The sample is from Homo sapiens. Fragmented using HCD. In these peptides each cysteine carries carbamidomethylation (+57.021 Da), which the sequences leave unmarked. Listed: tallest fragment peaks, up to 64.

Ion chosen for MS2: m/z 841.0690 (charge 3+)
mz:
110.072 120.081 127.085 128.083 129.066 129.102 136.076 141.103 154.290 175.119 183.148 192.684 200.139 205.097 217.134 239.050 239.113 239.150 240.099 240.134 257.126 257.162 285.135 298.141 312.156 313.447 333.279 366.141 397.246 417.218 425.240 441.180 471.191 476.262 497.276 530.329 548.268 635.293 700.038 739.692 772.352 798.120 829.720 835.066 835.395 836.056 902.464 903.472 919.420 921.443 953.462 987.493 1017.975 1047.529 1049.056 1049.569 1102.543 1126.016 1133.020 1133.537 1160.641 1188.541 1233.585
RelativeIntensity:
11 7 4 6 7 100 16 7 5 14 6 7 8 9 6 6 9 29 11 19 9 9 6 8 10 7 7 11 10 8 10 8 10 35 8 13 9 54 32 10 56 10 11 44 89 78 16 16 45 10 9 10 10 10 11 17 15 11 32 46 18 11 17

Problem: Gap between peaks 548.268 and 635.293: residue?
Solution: Gap of 87.025 observed, consistent with residue mass 87.032 for serine (S).

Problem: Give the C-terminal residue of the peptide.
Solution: The residue is arginine (R).

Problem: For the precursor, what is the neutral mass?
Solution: The expression (m/z − 1.00728) × 3 evaluates to 2520.185 Da.

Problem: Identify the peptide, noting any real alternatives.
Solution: KQQSGSELEELMNKFHSMNQR
Confidence: 99%

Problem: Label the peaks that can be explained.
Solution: immonium H at 110.072 | immonium F at 120.081 | y1 at 175.119 | b2-18 at 239.150 | b2-17 at 240.134 | int. QQ at 257.126 | b2 at 257.162 | int. FH at 285.135 | y3 at 417.218 | y4 at 548.268 | y5 at 635.293 | y6 at 772.352 | prec-18^3+ at 835.066 | prec-17^3+ at 835.395 | y7 at 919.420 | y15^2+ at 953.462 | b9 at 987.493 | y8 at 1047.529 | y19^2+ at 1133.020 | y20-17^2+ at 1188.541

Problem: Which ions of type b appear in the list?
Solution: b2 and b9.

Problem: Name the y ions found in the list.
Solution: y1, y3, y4, y5, y6, y7, y8, y15 and y19.

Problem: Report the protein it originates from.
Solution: Epidermal growth factor receptor kinase substrate 8-like protein 2 (EPS8L2, Q9H6S3), residues 690 to 710.

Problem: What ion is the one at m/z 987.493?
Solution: The peak at m/z 987.493 is assigned to b9, which represents the first 9 residues (KQQSGSELE), charge 1+.